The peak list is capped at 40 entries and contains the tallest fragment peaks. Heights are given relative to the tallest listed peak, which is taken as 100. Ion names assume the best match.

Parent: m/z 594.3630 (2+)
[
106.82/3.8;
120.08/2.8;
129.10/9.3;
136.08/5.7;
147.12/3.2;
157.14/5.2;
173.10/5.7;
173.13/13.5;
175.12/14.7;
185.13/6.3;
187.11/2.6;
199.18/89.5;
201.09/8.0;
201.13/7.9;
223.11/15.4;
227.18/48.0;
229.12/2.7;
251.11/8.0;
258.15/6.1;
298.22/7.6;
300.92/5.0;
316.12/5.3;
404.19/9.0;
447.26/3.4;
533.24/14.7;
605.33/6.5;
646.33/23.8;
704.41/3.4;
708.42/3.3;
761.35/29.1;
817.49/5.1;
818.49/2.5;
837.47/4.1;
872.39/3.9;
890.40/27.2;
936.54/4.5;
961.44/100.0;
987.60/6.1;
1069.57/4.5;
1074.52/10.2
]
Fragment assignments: a2 (173.13), y1-H2O (129.10), b2 (201.13), y6 (605.33), b3 (258.15), y10 (987.60), y8 (817.49), y7 (704.41), y1 (147.12)
Peptide: TVGIIVTAGTQK (highly likely, 90%)
Chemical formula: C52H94N14O17
Calculated mass: 1186.6921 Da
Cleavages seen: 6 of 11
Residues whose order the peaks leave open: T1-V2, T7-Q11
Likely co-fragmented peptide: LLAEDLENDR [z=2] - y1 (175.12), b2 (227.18), b3 (298.22), y3 (404.19), y4 (533.24), y5 (646.33), y6 (761.35), y7 (890.40), y8 (961.44), y9 (1074.52)

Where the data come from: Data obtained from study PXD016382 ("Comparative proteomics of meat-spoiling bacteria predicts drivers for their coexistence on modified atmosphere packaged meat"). The proteins underwent trypsin digestion. Fragmentation by HCD; spectra measured on Q Exactive HF-X.